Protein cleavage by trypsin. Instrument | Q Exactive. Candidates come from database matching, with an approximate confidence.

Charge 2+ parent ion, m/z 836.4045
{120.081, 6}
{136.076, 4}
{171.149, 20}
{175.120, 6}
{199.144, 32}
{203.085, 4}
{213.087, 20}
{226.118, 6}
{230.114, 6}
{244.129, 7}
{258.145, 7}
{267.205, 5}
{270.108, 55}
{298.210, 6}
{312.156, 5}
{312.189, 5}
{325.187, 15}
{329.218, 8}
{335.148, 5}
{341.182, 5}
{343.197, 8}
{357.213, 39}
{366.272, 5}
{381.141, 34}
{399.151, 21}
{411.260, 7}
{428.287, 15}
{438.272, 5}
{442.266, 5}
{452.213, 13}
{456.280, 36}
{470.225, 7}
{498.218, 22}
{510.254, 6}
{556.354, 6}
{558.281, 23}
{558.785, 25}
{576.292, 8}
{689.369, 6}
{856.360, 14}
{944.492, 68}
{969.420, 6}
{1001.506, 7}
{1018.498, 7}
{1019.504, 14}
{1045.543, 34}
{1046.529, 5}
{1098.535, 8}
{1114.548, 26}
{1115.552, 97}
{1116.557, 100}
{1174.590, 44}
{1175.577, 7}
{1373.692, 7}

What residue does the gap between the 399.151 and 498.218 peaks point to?
The residue matching the gap of 99.067 is valine (V), residue mass 99.068.

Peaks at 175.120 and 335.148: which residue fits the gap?
The difference is 160.028, which corresponds to cysteine (C) with carbamidomethylation, residue mass 160.031.

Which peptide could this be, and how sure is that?
(+42.01)-SGPDVETPSAIQIC(+57.02)R
Estimated confidence: 0.99

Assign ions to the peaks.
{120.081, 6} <?>
{136.076, 4} <?>
{171.149, 20} <?>
{175.120, 6} <y1>
{199.144, 32} <?>
{203.085, 4} <?>
{213.087, 20} <?>
{226.118, 6} <?>
{230.114, 6} <?>
{244.129, 7} <?>
{258.145, 7} <?>
{267.205, 5} <?>
{270.108, 55} <internal GPD>
{298.210, 6} <?>
{312.156, 5} <internal PDV>
{312.189, 5} <?>
{325.187, 15} <?>
{329.218, 8} <?>
{335.148, 5} <y2>
{341.182, 5} <?>
{343.197, 8} <?>
{357.213, 39} <?>
{366.272, 5} <?>
{381.141, 34} <b4-H2O>
{399.151, 21} <b4>
{411.260, 7} <?>
{428.287, 15} <?>
{438.272, 5} <?>
{442.266, 5} <?>
{452.213, 13} <?>
{456.280, 36} <?>
{470.225, 7} <a5>
{498.218, 22} <b5>
{510.254, 6} <?>
{556.354, 6} <?>
{558.281, 23} <y4-H2O>
{558.785, 25} <?>
{576.292, 8} <y4>
{689.369, 6} <y5>
{856.360, 14} <?>
{944.492, 68} <y8>
{969.420, 6} <?>
{1001.506, 7} <?>
{1018.498, 7} <?>
{1019.504, 14} <?>
{1045.543, 34} <y9>
{1046.529, 5} <?>
{1098.535, 8} <?>
{1114.548, 26} <?>
{1115.552, 97} <?>
{1116.557, 100} <?>
{1174.590, 44} <y10>
{1175.577, 7} <?>
{1373.692, 7} <?>

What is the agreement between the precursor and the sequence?
Against the calculated m/z of 836.4040, the error is +0.6 ppm.

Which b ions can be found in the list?
b4 and b5.

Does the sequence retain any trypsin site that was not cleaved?
No missed cleavages.